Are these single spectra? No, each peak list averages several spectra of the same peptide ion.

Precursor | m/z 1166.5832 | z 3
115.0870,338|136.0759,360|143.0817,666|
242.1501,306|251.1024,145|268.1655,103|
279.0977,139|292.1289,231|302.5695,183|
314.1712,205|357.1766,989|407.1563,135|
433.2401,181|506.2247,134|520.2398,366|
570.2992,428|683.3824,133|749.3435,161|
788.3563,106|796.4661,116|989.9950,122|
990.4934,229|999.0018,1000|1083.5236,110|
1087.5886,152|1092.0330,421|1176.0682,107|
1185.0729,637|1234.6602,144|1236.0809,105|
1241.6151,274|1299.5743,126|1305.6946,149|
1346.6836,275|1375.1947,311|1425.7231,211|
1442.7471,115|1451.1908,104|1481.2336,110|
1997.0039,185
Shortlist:
1. RVN(deam)YQTGPIVWGEPGTNGQHAFYQLIHQGTK, 0.85
2. something else, 0.15
Modified residues: deamidation on N3; Molecular formula: C158H233N45O46; Calculated monoisotopic mass: 3496.7276 Da; Matched intensity: 58%
Fragment assignments:
  136.0759 imm. Y
  242.1501 int(QL)
  251.1024 int(N(deam)Y-28)
  268.1655 int(GPI)
  279.0977 int(N(deam)Y)
  292.1289 int(YQ)
  407.1563 int(N(deam)YQ)
  433.2401 y4
  506.2247 int(VN(deam)YQ)
  570.2992 y5
  683.3824 y6
  796.4661 y7
  989.9950 y18-18^2+
  990.4934 y18-17^2+
  999.0018 y18^2+
  1083.5236 y20-17^2+
  1087.5886 y9
  1092.0330 y20^2+
  1176.0682 y21-18^2+
  1185.0729 y21^2+
  1234.6602 y10
  1305.6946 y11
  1425.7231 y12-17
  1442.7471 y12
  1997.0039 y18

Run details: Source organism: Escherichia coli. Note that fragmentation was by HCD.